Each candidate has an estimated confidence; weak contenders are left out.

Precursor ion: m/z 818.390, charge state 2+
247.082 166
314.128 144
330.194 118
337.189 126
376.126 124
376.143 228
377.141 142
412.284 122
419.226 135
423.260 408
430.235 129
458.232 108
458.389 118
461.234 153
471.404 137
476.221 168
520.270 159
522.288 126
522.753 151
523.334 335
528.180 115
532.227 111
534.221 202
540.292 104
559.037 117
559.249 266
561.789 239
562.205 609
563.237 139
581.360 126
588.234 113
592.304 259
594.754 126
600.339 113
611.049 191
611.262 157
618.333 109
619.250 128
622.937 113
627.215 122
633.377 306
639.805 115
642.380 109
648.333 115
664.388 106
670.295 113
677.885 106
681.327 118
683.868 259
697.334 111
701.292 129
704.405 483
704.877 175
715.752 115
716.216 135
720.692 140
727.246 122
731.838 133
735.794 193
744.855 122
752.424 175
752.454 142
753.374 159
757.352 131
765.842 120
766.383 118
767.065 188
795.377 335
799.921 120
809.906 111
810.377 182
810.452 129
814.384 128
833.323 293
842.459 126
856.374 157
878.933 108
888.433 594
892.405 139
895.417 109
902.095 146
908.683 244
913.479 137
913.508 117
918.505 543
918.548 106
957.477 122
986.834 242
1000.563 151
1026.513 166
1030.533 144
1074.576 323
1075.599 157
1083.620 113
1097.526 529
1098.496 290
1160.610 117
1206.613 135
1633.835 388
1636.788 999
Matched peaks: 247.082 is b2, 376.126 is b3, 419.226 is y4, 520.270 is y5, 562.205 is b4, 704.405 is y7, 833.323 is b7, 918.505 is y9, 1000.563 is y10-NH3, 1074.576 is y11, 1098.496 is b10-H2O
Top candidate: MDEWGVDVALTGSQK
Confidence: 0.90
Mods: none
Explained intensity: 18%
Backbone bonds with an ion: 8 of 14
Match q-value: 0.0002
Order not shown by the fragments: M1-D2, G5-V6, A9-L10, G12-K15

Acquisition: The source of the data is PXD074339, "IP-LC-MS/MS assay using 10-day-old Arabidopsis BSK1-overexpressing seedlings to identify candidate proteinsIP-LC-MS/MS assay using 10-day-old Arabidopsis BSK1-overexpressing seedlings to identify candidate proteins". Origin (species): Arabidopsis thaliana. Sample details: material: seedlings; time: 10 days; extract: anti-GFP immunoprecipitation. Proteins were digested with trypsin. Instrument and fragmentation method: timsTOF Pro, CID.